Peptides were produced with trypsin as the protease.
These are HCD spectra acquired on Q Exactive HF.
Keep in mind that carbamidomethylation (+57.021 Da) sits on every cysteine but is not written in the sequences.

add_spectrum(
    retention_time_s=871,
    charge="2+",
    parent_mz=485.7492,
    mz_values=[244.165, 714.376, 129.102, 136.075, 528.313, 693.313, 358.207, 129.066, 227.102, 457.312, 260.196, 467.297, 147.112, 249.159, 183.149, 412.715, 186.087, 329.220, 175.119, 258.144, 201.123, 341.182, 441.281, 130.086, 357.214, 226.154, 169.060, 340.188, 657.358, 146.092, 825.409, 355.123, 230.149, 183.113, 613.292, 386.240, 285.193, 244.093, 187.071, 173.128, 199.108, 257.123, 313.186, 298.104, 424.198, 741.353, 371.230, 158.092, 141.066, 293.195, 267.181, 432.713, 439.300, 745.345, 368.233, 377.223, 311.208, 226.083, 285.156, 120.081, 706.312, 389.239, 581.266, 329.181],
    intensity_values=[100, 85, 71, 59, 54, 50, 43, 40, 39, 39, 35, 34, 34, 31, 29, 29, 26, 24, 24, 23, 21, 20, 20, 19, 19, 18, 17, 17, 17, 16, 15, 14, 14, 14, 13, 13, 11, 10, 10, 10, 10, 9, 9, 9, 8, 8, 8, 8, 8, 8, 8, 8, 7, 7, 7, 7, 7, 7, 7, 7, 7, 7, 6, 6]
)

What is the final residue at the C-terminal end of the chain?
K, that is, lysine.

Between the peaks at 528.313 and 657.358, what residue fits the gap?
The separation is 129.045, consistent with glutamate (E) at residue mass 129.043.

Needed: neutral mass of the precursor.
It comes to 969.484 Da, via (m/z − 1.00728) × 2.

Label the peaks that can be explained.
147.112 is y1 +K | 244.165 is y2 +P | 358.207 is y3 +N | 528.313 is y5 +GL | 657.358 is y6 +E | 329.181 is y6++ | 714.376 is y7 +G | 129.066 is b2 +AG | 257.123 is b3 +Q | 613.292 is b7 | 129.102 is y1-H2O | 130.086 is y1-NH3 | 226.154 is y2-H2O | 341.182 is y3-NH3 | 825.409 is y8-NH3 | 412.715 is y8-H2O++ | 226.083 is int(GEG-H2O) | 244.093 is int(GEG) | 285.156 is int(GLN)

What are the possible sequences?
AGQGEGLNPK [very strong, 99%]

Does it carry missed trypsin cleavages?
Missed sites: 0.

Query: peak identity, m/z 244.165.
m/z 244.165 represents y2, namely the last 2 residues (PK), charge 1+.

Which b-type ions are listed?
b2, b3 and b7.